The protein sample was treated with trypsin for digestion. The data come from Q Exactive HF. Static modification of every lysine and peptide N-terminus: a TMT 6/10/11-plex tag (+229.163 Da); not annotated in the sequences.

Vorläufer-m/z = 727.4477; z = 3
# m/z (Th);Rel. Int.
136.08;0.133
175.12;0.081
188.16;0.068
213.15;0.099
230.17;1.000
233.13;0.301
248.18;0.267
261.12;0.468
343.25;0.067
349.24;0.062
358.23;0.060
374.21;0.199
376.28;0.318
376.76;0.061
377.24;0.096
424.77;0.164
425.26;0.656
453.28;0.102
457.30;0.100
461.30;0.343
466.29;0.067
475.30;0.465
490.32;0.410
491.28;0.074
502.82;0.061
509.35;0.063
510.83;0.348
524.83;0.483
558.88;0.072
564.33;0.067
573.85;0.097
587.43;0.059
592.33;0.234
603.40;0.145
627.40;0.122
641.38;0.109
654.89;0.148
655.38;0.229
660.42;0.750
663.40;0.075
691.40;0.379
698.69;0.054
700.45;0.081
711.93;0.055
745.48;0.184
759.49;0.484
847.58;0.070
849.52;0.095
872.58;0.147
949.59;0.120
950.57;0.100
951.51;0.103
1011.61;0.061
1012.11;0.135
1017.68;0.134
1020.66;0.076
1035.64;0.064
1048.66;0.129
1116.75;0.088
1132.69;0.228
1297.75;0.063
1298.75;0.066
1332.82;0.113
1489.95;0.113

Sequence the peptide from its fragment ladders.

From precursor m/z 727.4477 and charge 3+, the neutral mass comes to 2179.321 Da.

y series (read from the C-terminus; start 19.018, water plus a proton):
y1 376.28: +357.26 = K(+229.16)
y2 490.32: +114.04 = N
y3 603.40: +113.08 = L/I
y4 660.42: +57.02 = G
y5 759.49: +99.07 = V
y6 872.58: +113.09 = L/I
y7 1035.64: +163.06 = Y
y8 1132.69: +97.05 = P
y10 1332.82: +200.13 = a gap (could be L/I + S, or T + V, in either order)
Step from the final y ion to the whole peptide (MH+): 847.51 = a gap, left open

b ladder as read from the N-terminus, with a proton (1.007) as the base:
b1 587.43: +586.42 = K(+229.16) with the terminal +229.16
b(n) 949.59: +362.16 = a gap, left open
b(n) 1048.66: +99.07 = V

Given the precursor mass, the b ion at 587.43 and the y ion at 1332.82 break bonds that are 261.09 apart: a gap (could be M(+15.99) + N, in either order)
Given the precursor mass, the b ion at 949.59 and the y ion at 1332.82 break bonds that are 101.07 apart: T

Combined: K[261.09 Da]TVPYLVGLNK. These steps give only the mass of each gap. Any L could be I.

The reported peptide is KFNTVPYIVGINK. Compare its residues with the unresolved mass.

Gap 261.09 -> FN (261.111)
The peptide's calculated mass is 2179.334 Da.

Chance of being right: 0.99
Peak assignments:
| m/z | ion |
|---|---|
| 136.08 | Imm-Y |
| 230.17 | intact tag |
| 374.21 | int(PYI) |
| 376.28 | y1 |
| 424.77 | b3^2+ |
| 466.29 | b4-18^2+ |
| 475.30 | b4^2+ |
| 490.32 | y2 |
| 524.83 | b5^2+ |
| 587.43 | b1 |
| 603.40 | y3 |
| 654.89 | b7^2+ |
| 655.38 | b7^2+ 13C |
| 660.42 | y4 |
| 759.49 | y5 |
| 872.58 | y6 |
| 949.59 | b4 |
| 1020.66 | a5 |
| 1035.64 | y7 |
| 1048.66 | b5 |
| 1132.69 | y8 |
| 1332.82 | y10 |